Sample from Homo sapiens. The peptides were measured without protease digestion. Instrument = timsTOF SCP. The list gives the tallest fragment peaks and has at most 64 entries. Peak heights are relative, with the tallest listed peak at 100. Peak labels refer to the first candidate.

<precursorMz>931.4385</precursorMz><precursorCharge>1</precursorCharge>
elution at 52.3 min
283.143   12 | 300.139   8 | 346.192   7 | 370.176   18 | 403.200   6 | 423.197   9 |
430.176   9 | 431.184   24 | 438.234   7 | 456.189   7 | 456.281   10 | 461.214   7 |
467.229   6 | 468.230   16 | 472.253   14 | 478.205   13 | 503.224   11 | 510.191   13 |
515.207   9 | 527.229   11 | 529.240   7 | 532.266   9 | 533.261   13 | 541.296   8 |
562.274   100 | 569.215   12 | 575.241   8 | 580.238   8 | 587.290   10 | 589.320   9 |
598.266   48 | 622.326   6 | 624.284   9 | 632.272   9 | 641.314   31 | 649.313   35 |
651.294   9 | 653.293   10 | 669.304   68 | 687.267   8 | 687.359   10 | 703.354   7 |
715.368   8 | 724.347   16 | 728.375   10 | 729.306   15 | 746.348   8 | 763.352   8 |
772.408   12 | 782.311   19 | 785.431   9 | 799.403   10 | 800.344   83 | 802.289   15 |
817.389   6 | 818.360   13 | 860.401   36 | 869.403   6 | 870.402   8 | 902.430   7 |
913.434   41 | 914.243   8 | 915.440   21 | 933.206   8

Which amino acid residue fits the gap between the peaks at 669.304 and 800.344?
Here the gap is 131.040, a match for methionine (M) with its residue mass of 131.040.

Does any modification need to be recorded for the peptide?
None to report.

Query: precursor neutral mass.
Neutral mass: 930.431 Da; formula: (m/z − 1.00728) × 1.

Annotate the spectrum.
{"y5": 562.274, "b8": 800.344, "b7": 669.304, "b6": 598.266, "precursor-H2O": 913.434, "y8": 860.401, "y6": 649.313, "a7": 641.314, "int PMAM": 431.184, "b4": 370.176, "b3": 283.143, "int PNSPM": 527.229, "int NSPM": 430.176, "b7-H2O": 651.294, "int PMA": 300.139, "y7": 763.352, "b5": 467.229}

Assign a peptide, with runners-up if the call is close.
APNSPMAML
Confidence: 99%

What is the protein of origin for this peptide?
Transcription factor EB (TFEB, P19484), residues 139 to 147 (not unique: other genes encoding it, 1).

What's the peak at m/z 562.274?
m/z 562.274 is due to y5, that is, the last 5 residues (PMAML), charge 1+.

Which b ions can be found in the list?
b3, b4, b5, b6, b7 and b8.